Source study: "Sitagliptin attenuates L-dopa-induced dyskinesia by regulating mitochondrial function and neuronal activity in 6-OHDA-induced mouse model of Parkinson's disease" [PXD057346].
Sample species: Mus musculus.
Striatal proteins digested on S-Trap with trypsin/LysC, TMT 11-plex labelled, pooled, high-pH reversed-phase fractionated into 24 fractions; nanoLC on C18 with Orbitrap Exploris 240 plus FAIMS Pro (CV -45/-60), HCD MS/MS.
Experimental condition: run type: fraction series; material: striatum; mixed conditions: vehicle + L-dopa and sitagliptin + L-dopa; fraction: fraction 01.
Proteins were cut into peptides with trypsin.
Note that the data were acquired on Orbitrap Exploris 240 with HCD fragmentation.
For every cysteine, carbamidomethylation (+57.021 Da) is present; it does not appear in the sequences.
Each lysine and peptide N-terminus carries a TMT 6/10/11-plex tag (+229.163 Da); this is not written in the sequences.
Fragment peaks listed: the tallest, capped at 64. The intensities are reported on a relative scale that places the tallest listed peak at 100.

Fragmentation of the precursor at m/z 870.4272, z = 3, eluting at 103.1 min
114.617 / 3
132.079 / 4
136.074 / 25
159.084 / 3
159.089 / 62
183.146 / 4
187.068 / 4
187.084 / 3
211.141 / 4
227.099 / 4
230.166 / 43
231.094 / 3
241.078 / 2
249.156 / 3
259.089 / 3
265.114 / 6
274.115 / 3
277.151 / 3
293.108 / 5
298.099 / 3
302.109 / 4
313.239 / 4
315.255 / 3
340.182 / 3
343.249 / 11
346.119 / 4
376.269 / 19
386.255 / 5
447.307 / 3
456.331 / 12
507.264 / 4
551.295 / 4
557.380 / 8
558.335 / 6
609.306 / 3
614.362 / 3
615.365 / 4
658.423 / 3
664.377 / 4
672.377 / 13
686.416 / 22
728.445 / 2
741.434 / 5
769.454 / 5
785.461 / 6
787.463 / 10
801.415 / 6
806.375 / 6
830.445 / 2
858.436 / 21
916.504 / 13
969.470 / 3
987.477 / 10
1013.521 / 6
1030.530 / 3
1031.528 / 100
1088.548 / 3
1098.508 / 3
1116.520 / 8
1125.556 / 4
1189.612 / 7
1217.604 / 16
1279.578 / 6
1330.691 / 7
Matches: {"LLTETEDWLYEEGED[Dehydrated]QAK": "highly likely"}
PTMs: dehydration on D15 | Formula: C111[13C]8H179N23[15N]2O40 | Theoretical neutral mass: 2608.2950 Da | Precursor mass error: -13.5 ppm | Explained intensity: 84% | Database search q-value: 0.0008 | Species: Mus musculus | Observed mass: 2608.260 Da | Residues the ladder does not order: D15-Q16
Peak identities:
136.074	Y immonium
159.089	W immonium
187.068	EG internal
230.166	whole tag
231.094	TE internal
241.078	EE-H2O internal
249.156	LY-CO internal
259.089	EE internal
265.114	YE-CO internal
274.115	DW-CO internal
277.151	LY internal
293.108	YE internal
302.109	DW internal
315.255	a(1)
343.249	b(1)
346.119	TED internal
376.269	y(1)
447.307	y(2)
456.331	b(2)
557.380	b(3)
558.335	y(3)-NH3
658.423	a(4)
672.377	y(4)
686.416	b(4)
769.454	b(5)-H2O
787.463	b(5)
801.415	y(5)
858.436	y(6)
916.504	b(6)
969.470	y(7)-H2O
987.477	y(7)
1013.521	b(7)-H2O
1031.528	b(7)
1098.508	y(8)-H2O
1116.520	y(8)
1189.612	a(8)
1217.604	b(8)
1279.578	y(9)
1330.691	b(9)